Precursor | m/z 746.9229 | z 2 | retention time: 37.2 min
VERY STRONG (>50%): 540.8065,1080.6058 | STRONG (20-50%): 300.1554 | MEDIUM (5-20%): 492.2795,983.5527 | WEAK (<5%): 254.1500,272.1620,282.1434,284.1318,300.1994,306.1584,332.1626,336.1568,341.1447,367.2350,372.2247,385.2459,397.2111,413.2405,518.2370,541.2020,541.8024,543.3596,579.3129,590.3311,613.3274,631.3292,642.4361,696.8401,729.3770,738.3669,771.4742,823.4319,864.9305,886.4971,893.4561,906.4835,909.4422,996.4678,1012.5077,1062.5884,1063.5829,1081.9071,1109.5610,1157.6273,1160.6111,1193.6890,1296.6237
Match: ADLLPPDEVAALLR (near certain, 99%)
Mods: none
Calculated mass: 1491.8297 Da
Matched intensity: 83%
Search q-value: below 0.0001
Measured neutral mass: 1491.831 Da
Order taken from the database: A1-L3, A10-R14
Ions assigned: 540.8065 = y(10)^2, 1080.6058 = y(10), 300.1554 = b(3), 983.5527 = y(9), 492.2795 = y(9)^2, 385.2459 = a(4), 886.4971 = y(8), 413.2405 = b(4), 771.4742 = y(7), 272.1620 = a(3), 1193.6890 = y(11), 642.4361 = y(6), 1063.5829 = y(10)-NH3, 543.3596 = y(5), 1062.5884 = y(10)-H2O, 282.1434 = b(3)-H2O

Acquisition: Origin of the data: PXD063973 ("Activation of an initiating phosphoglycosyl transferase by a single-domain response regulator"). Taxonomy: Myxococcus xanthus DK 1622. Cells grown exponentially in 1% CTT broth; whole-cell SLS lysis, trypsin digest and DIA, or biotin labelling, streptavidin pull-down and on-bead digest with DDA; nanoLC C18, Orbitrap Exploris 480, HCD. Experimental condition: strain: DK1622 background; material: cells. Protease: trypsin. Spectra were recorded on Orbitrap Exploris 480 using HCD fragmentation.